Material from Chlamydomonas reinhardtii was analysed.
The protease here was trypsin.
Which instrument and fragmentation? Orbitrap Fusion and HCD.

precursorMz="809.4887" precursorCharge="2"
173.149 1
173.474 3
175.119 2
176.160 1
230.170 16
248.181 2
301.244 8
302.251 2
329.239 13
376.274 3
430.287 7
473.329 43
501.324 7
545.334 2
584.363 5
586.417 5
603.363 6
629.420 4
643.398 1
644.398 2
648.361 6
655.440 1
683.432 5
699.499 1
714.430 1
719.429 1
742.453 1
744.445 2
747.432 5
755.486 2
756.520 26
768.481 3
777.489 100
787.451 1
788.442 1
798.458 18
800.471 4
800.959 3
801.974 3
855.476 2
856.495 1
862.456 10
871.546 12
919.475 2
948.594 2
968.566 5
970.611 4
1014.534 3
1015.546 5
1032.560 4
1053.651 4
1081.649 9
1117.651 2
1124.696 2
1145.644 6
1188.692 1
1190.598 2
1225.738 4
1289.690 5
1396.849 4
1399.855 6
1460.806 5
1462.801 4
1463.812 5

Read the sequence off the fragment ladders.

The precursor appears at m/z 809.4887 with charge 2+; its neutral mass is 1616.963 Da.

We read the y series from the C-terminus, starting from water plus a proton (19.018):
y1 376.274: +357.256 = K(+229.16)
y2 473.329: +97.055 = P
y3 586.417: +113.088 = L/I
y4 699.499: +113.082 = L/I
y5 756.520: +57.021 = G
y6 871.546: +115.026 = a gap consistent with D
y7 970.611: +99.065 = V
y8 1117.651: +147.040 = M(+15.99)
y9 1188.692: +71.041 = A
From the end of the y ladder to the whole peptide (MH+): 429.28 = a gap that could be L/I + S, or T + V, after taking off the terminal +229.16

b series, N-terminal end first, starting from the mass of a proton (1.007):
b1 329.239: +328.232 = V with the terminal +229.16
b2 430.287: +101.048 = T
b3 501.324: +71.037 = A
b4 648.361: +147.037 = M(+15.99)
b5 747.432: +99.071 = V
b6 862.456: +115.024 = a gap consistent with D
b7 919.475: +57.019 = G
b8 1032.560: +113.085 = L/I
b9 1145.644: +113.084 = L/I
End of the b ladder to MH+ - H2O: 454.32 = a gap that could be K(+229.16) + P

What the steps support is (+229.16)-VTAM(+15.99)V{115.024}GLLPK(+229.16); they leave the rest open. L stands for leucine or isoleucine, which have the same mass.

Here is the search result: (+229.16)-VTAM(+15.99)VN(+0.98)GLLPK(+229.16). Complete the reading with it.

N(+0.98) accounts for the 115.024 gap (calc. 115.027).
Its calculated mass is 1616.958 Da, and the precursor gives 1616.963.

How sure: 0.99
Marked peaks:
777.489 prec-CH4SO^2+
473.329 y(2)
756.520 y(5)
798.458 b(6)-CH4SO
230.170 intact tag
329.239 b(1)
871.546 y(6)
862.456 b(6)
1081.649 b(9)-CH4SO
301.244 a(1)
501.324 b(3)
430.287 b(2)
648.361 b(4)
1145.644 b(9)
584.363 b(4)-CH4SO
586.417 y(3)
683.432 b(5)-CH4SO
747.432 b(5)
968.566 b(8)-CH4SO
1053.651 y(8)-CH4SO
1225.738 y(10)-CH4SO
970.611 y(7)
1032.560 b(8)
376.274 y(1)
1124.696 y(9)-CH4SO
855.476 b(7)-CH4SO
919.475 b(7)
1117.651 y(8)
699.499 y(4)
719.429 a(5)
1188.692 y(9)